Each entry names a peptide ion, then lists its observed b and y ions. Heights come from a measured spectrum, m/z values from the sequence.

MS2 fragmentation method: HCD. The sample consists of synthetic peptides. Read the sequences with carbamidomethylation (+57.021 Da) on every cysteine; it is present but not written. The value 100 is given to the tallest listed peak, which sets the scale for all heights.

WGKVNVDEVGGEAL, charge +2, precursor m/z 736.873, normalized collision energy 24
132.102 20 y1
203.139 76 y2
332.182 8 y3
372.203 13 b3
389.203 9 y4
446.225 37 y5
464.730 6 b8²⁺
471.271 19 b4
514.264 9 b9²⁺
542.775 6 b10²⁺
545.293 23 y6
571.285 12 b11²⁺
585.314 15 b5
635.807 100 b12²⁺
671.325 77 b13²⁺
674.336 7 y7
684.383 42 b6
789.362 15 y8
799.410 16 b7
888.431 4 y9
928.452 29 b8
1002.474 4 y10
1027.521 65 b9
1084.542 21 b10
1101.542 2 y11
1141.564 15 b11
1229.637 4 y12
1270.606 34 b12
1286.659 4 y13
1341.643 10 b13

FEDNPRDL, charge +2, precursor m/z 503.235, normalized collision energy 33
132.102 15 y1
277.118 21 b2
392.145 7 b3
403.230 2 y3
500.283 47 y4
614.326 49 y5
729.353 100 y6
858.395 48 y7

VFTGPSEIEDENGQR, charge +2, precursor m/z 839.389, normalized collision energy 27
175.119 8 y1
247.144 53 b2
303.178 4 y2
348.192 18 b3
360.199 11 y3
405.213 7 b4
474.242 17 y4
588.760 2 y10²⁺
603.284 24 y5
637.286 100 y11²⁺
665.797 65 y12²⁺
716.321 99 y13²⁺
718.311 38 y6
789.855 18 y14²⁺
831.425 4 b8
847.354 94 y7
960.438 85 y8
1089.481 36 y9
1176.513 27 y10
1273.566 81 y11
1330.587 73 y12
1431.635 56 y13

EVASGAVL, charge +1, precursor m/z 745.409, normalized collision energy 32
229.118 39 b2
231.170 26 y2
300.155 23 b3
387.187 9 b4
444.209 44 b5
515.246 100 b6
614.314 18 b7

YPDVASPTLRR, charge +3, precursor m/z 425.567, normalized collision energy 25
175.119 3 y1
261.123 6 b2
321.706 1 y5²⁺
365.222 4 y6²⁺
376.150 3 b3
400.741 22 y7²⁺
450.275 43 y8²⁺
507.788 94 y9²⁺
556.315 100 y10²⁺

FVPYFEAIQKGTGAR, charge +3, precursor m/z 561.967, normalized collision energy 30
175.119 2 y1
247.144 19 b2
295.174 3 y6²⁺
303.178 2 y3
359.204 1 y7²⁺
404.225 2 y4
415.746 2 y8²⁺
451.264 8 y9²⁺
461.247 26 y5
515.786 8 y10²⁺
589.320 71 y11²⁺
670.852 42 y12²⁺
717.400 15 y7
719.378 100 y13²⁺
719.872 80 b13²⁺
830.484 6 y8
901.521 8 y9
1030.564 5 y10
1177.632 7 y11

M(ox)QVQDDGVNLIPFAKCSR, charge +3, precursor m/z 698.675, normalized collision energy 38
175.119 5 y1
262.151 2 y2
276.101 16 b2
375.170 12 b3
384.695 3 y6²⁺
422.182 6 y3
433.221 10 y7²⁺
503.228 3 b4
550.277 5 y4
618.255 2 b5
621.314 11 y5
733.282 2 b6
768.382 11 y6
790.304 8 b7
865.435 100 y7
889.372 4 b8
978.519 9 y8
1003.415 3 b9
1091.603 2 y9
1205.646 5 y10
1361.736 1 y12

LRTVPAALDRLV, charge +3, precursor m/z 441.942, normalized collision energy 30
118.086 4 y1
231.170 28 y2
235.658 6 b4²⁺
270.192 18 b2
284.184 31 b5²⁺
308.195 10 y5²⁺
319.703 5 b6²⁺
355.221 6 b7²⁺
371.240 13 b3
387.271 24 y3
427.758 11 y8²⁺
470.309 98 b4
502.298 100 y4
547.327 9 b10²⁺
567.361 1 b5
603.870 3 b11²⁺
615.382 85 y5
638.398 72 b6
686.420 72 y6
709.436 49 b7
757.457 29 y7
854.509 5 y8

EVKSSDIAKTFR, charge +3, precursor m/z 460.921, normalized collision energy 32
175.119 23 y1
229.118 5 b2
276.169 14 y4²⁺
311.687 16 y5²⁺
322.187 16 y2
368.229 25 y6²⁺
423.235 100 y3
425.743 7 y7²⁺
444.245 2 b4
469.259 14 y8²⁺
512.775 60 y9²⁺
531.277 9 b5
551.330 82 y4
576.822 51 y10²⁺
622.367 82 y5
626.356 2 y11²⁺
646.304 12 b6
735.451 11 y6
759.388 2 b7
850.478 7 y7
937.510 7 y8
1024.542 13 y9

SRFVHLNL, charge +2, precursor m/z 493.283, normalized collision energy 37
132.102 5 y1
244.140 8 b2
246.145 9 y2
314.172 69 b5²⁺
370.714 9 b6²⁺
371.716 2 y6²⁺
391.209 12 b3
427.735 11 b7²⁺
490.277 70 b4
496.288 1 y4
627.336 100 b5
740.420 7 b6
742.425 7 y6
854.463 2 b7

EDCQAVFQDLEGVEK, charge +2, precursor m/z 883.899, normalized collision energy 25
147.113 8 y1
276.155 25 y2
375.224 2 y3
405.107 8 b3
432.245 22 y4
533.166 6 b4
561.288 13 y5
604.203 24 b5
674.372 7 y6
703.272 24 b6
761.864 10 y13²⁺
789.399 21 y7
850.340 3 b7
917.457 23 y8
978.399 4 b8
1064.526 100 y9
1163.594 45 y10
1234.631 36 y11
1335.552 2 b11
1362.690 9 y12
1491.642 8 b13